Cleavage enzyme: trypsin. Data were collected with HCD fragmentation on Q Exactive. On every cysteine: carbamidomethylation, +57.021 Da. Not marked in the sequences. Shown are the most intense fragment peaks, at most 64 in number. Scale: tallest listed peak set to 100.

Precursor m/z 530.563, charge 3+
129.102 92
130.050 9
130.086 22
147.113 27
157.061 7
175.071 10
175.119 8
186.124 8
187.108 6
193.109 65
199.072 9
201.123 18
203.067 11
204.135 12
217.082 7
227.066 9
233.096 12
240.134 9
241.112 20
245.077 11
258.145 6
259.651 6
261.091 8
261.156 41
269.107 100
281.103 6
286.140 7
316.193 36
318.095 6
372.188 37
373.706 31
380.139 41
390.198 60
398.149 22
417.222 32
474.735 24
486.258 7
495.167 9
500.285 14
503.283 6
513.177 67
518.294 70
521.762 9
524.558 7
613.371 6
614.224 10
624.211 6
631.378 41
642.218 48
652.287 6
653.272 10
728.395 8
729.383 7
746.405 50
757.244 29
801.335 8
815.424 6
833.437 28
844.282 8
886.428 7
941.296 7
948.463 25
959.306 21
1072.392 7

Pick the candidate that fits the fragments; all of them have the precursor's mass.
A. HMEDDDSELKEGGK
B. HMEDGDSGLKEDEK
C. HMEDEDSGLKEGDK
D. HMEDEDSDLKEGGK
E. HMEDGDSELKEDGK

Answer: D (HMEDEDSDLKEGGK). b and y ions that find a matching peak: 13 for A, 4 for B, 13 for C, 22 for D and 5 for E.

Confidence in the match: secure
Assignments:
m/z 147.11: y1
m/z 204.14: y2
m/z 261.16: y3
m/z 390.20: y4
m/z 518.29: y5
m/z 259.65: y5++
m/z 631.38: y6
m/z 316.19: y6++
m/z 746.41: y7
m/z 373.71: y7++
m/z 833.44: y8
m/z 417.22: y8++
m/z 948.46: y9
m/z 474.74: y9++
m/z 269.11: b2
m/z 398.15: b3
m/z 513.18: b4
m/z 642.22: b5
m/z 757.24: b6
m/z 844.28: b7
m/z 959.31: b8
m/z 1072.39: b9
m/z 129.10: y1-H2O
m/z 130.09: y1-NH3
m/z 186.12: y2-H2O
m/z 187.11: y2-NH3
m/z 372.19: y4-H2O
m/z 500.29: y5-H2O
m/z 613.37: y6-H2O
m/z 728.40: y7-H2O
m/z 729.38: y7-NH3
m/z 815.42: y8-H2O
m/z 652.29: y12-H2O++
m/z 380.14: b3-H2O
m/z 495.17: b4-H2O
m/z 624.21: b5-H2O
m/z 941.30: b8-H2O
m/z 241.11: a2
m/z 614.22: a5
m/z 524.56: prec-H2O+++
m/z 175.07: int(DS-CO)
m/z 203.07: int(DS)
m/z 217.08: int(ED-CO)
m/z 227.07: int(ED-H2O)
m/z 233.10: int(ME-CO)
m/z 240.13: int(KE-H2O)
m/z 245.08: int(ED)
m/z 258.15: int(KE)
m/z 261.09: int(ME)
m/z 318.10: int(DSD)
m/z 486.26: int(DLKE)